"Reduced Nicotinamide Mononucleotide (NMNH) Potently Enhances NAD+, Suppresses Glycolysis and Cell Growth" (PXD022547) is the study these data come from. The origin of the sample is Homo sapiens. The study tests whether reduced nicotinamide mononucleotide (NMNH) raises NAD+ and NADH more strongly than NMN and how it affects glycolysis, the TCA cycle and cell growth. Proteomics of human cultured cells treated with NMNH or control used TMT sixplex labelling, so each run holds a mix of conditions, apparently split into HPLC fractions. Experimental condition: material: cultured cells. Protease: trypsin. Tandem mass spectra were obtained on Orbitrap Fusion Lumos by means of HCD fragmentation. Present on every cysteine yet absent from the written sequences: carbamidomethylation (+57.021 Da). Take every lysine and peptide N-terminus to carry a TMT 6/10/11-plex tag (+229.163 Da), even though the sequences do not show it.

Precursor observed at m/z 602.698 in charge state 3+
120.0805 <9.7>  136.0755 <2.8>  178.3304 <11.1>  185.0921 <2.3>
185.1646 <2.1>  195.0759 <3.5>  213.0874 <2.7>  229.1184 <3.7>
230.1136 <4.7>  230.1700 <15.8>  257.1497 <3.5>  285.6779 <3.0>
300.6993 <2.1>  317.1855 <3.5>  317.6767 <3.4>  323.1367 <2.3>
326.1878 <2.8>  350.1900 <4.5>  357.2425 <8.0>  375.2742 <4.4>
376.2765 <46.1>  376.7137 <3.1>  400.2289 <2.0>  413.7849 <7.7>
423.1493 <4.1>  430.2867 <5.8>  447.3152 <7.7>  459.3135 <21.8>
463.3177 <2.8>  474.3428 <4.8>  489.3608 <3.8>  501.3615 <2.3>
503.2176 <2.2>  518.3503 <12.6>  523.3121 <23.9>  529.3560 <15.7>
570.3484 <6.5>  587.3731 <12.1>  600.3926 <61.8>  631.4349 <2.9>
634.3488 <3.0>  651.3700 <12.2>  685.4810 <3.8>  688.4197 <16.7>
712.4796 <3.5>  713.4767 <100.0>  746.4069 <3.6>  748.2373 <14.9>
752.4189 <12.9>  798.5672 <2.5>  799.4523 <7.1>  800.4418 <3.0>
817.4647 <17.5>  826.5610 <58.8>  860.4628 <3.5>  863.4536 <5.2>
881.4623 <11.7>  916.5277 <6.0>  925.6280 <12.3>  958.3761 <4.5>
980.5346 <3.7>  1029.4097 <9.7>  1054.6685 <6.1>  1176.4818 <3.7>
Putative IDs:
  SLVALLVETQM[Oxidation]K	high
Modified residues: oxidation on M11 | Elemental formula: C75[13C]8H146N16[15N]2O23S | Calculated monoisotopic mass: 1805.0738 Da | Bonds covered: 10 of 11 | Order taken from the database: S1-L2
Peak identities:
120.0805 <9.7>(none)  136.0755 <2.8>(none)  178.3304 <11.1>(none)  185.0921 <2.3>(none)
185.1646 <2.1>(none)  195.0759 <3.5>(none)  213.0874 <2.7>(none)  229.1184 <3.7>(VE internal)
230.1136 <4.7>(TQ internal)  230.1700 <15.8>(cleaved tag)  257.1497 <3.5>(none)  285.6779 <3.0>(none)
300.6993 <2.1>(none)  317.1855 <3.5>(none)  317.6767 <3.4>(y3-NH3(2+))  323.1367 <2.3>(none)
326.1878 <2.8>(y3(2+))  350.1900 <4.5>(none)  357.2425 <8.0>(none)  375.2742 <4.4>(none)
376.2765 <46.1>(y1)  376.7137 <3.1>(y4(2+))  400.2289 <2.0>(none)  413.7849 <7.7>(none)
423.1493 <4.1>(none)  430.2867 <5.8>(b2)  447.3152 <7.7>(none)  459.3135 <21.8>(y2-CH4SO)
463.3177 <2.8>(none)  474.3428 <4.8>(none)  489.3608 <3.8>(none)  501.3615 <2.3>(a3)
503.2176 <2.2>(none)  518.3503 <12.6>(none)  523.3121 <23.9>(y2)  529.3560 <15.7>(b3)
570.3484 <6.5>(none)  587.3731 <12.1>(y3-CH4SO)  600.3926 <61.8>(b4)  631.4349 <2.9>(none)
634.3488 <3.0>(y3-NH3)  651.3700 <12.2>(y3)  685.4810 <3.8>(a5)  688.4197 <16.7>(y4-CH4SO)
712.4796 <3.5>(none)  713.4767 <100.0>(b5)  746.4069 <3.6>(none)  748.2373 <14.9>(none)
752.4189 <12.9>(y4)  798.5672 <2.5>(a6)  799.4523 <7.1>(none)  800.4418 <3.0>(none)
817.4647 <17.5>(y5-CH4SO)  826.5610 <58.8>(b6)  860.4628 <3.5>(none)  863.4536 <5.2>(y5-H2O)
881.4623 <11.7>(y5)  916.5277 <6.0>(y6-CH4SO)  925.6280 <12.3>(b7)  958.3761 <4.5>(none)
980.5346 <3.7>(y6)  1029.4097 <9.7>(none)  1054.6685 <6.1>(b8)  1176.4818 <3.7>(none)